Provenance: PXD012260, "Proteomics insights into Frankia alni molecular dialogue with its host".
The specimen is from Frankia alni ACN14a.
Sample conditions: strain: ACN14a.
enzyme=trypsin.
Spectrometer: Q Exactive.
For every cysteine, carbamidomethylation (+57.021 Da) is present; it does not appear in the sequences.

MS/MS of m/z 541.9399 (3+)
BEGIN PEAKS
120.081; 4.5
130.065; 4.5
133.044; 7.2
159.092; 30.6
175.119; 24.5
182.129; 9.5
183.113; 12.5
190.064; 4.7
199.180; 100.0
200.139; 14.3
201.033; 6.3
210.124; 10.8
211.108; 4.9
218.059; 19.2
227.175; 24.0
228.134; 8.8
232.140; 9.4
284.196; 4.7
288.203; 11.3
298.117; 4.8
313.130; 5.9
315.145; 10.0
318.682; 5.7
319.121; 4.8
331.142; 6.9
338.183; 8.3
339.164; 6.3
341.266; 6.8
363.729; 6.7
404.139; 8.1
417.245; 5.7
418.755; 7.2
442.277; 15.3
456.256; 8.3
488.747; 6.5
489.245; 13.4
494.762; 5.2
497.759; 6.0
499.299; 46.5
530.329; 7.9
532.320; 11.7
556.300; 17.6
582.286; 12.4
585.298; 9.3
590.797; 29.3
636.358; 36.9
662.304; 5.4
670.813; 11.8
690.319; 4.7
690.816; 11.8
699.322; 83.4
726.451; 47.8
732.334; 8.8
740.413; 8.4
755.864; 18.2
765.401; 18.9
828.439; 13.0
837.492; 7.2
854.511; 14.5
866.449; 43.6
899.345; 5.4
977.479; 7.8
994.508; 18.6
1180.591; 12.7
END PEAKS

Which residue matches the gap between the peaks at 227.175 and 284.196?
The spacing of 57.021 matches glycine (G), whose residue mass is 57.021.

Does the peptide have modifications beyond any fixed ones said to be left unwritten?
No, none.

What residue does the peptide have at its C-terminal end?
Arginine (R).

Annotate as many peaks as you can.
y1 +R (175.119) | y2 +G (232.140) | y4 +PL (442.277) | y5 +G (499.299) | y6 +H (636.358) | y6++ (318.682) | y7 +E (765.401) | y8 +T (866.449) | y9 +Q (994.508) | y9++ (497.759) | y10 +W (1180.591) | y10++ (590.797) | y11++ +C (670.813) | y12++ +G (699.322) | y13++ +L (755.864) | b2 +LL (227.175) | b3 +G (284.196) | y9-NH3 (977.479) | y9-H2O++ (488.747) | y9-NH3++ (489.245) | y10-NH3++ (582.286) | y11-NH3++ (662.304) | y12-H2O++ (690.319) | y12-NH3++ (690.816) | a2 (199.180) | int(GC-CO) (190.064) | int(GC) (218.059) | int(WQ) (315.145) | int(LGC) (331.142) | int(GCW) (404.139) | imm. C(cam) (133.044) | imm. W (159.092)

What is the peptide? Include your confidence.
LLGCWQTEHGPLGR, probability 0.99
Likely co-fragmented peptide: QVQPVIELR [z=2] - b2 (228.134) | y2 (288.203) | y3 (417.245) | y4 (530.329) | y6 (726.451) | y7 (854.511)